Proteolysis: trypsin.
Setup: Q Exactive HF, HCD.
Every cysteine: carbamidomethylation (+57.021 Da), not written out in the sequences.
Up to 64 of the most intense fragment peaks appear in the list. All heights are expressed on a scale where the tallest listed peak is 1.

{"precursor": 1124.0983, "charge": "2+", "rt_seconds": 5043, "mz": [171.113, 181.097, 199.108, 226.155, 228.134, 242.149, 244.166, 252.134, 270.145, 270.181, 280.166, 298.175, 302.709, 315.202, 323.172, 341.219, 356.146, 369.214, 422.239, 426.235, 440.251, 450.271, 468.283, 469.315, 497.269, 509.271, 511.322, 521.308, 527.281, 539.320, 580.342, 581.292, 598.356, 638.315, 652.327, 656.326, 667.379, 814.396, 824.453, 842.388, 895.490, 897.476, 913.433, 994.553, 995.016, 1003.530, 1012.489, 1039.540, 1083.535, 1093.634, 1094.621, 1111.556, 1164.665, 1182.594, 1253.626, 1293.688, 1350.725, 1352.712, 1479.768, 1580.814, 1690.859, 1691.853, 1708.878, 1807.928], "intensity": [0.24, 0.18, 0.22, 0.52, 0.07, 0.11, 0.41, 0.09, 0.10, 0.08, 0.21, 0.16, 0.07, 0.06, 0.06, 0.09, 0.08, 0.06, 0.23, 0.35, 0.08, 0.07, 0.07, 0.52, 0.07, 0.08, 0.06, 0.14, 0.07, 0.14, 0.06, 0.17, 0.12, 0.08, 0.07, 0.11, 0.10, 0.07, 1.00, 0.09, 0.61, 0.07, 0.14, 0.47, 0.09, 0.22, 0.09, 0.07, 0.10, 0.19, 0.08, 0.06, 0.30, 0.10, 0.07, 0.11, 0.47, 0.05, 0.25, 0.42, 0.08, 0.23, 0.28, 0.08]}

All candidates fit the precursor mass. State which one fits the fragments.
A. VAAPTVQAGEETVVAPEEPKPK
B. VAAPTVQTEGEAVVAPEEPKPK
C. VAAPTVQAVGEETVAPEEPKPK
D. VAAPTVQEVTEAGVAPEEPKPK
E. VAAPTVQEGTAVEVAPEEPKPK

Option: B; peptide: VAAPTVQTEGEAVVAPEEPKPK.

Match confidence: high
What each peak is:
mz,ion
244.17,y2
469.32,y4
598.36,y5
824.45,y7
895.49,y8
994.55,y9
1093.63,y10
1164.67,y11
1350.73,y13
1479.77,y14
1580.81,y15
1708.88,y16
1807.93,y17
1003.53,y19++
171.11,b2
242.15,b3
440.25,b5
539.32,b6
667.38,b7
897.48,b9
1083.54,b11
1253.63,b13
1352.71,b14
226.16,y2-H2O
580.34,y5-H2O
1690.86,y16-H2O
1691.85,y16-NH3
995.02,y19-NH3++
422.24,b5-H2O
521.31,b6-H2O
511.32,a6
181.10,int PT-H2O
199.11,int PT
228.13,int VQ
252.13,int APT-H2O
270.15,int APT
270.18,int AVV
280.17,int PTV-H2O
298.18,int PTV
341.22,int AVVA
356.15,int PEE
369.21,int APTV
426.24,int PTVQ
527.28,int PTVQT
581.29,int PEEPK
656.33,int PTVQTE